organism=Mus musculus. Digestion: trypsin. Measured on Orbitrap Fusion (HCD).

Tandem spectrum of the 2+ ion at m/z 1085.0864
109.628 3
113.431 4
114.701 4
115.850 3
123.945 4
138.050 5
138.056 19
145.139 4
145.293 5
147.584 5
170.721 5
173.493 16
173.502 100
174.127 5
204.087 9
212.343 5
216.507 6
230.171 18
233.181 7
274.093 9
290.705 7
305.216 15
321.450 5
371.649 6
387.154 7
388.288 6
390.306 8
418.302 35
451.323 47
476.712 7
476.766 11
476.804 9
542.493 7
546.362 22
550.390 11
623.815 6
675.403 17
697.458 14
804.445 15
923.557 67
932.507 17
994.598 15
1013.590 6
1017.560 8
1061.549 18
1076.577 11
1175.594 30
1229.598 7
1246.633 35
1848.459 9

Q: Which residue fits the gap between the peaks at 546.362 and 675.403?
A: They sit 129.041 apart, and that matches glutamate (E) (residue mass 129.043).

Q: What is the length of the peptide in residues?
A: Peptide length = 13 residues.

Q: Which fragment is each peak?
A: 451.32 y1, 550.39 y2, 697.46 y3, 923.56 y5, 994.60 y6, 418.30 b1, 546.36 b2, 675.40 b3, 804.45 b4, 932.51 b5, 1061.55 b6, 1175.59 b7, 1246.63 b8, 1229.60 b8-NH3, 390.31 a1, 1076.58 precursor-NH3++, 387.15 int QEE, 305.22 cleaved tag

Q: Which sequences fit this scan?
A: [+304.2071]-LQEEQENAPEFVK[+304.2071] - 0.99

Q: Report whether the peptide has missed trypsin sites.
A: No, none.

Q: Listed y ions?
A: y1, y2, y3, y5 and y6.

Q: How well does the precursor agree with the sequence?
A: The calculated m/z equals 1085.0878; accordingly, the error equals -1.3 ppm.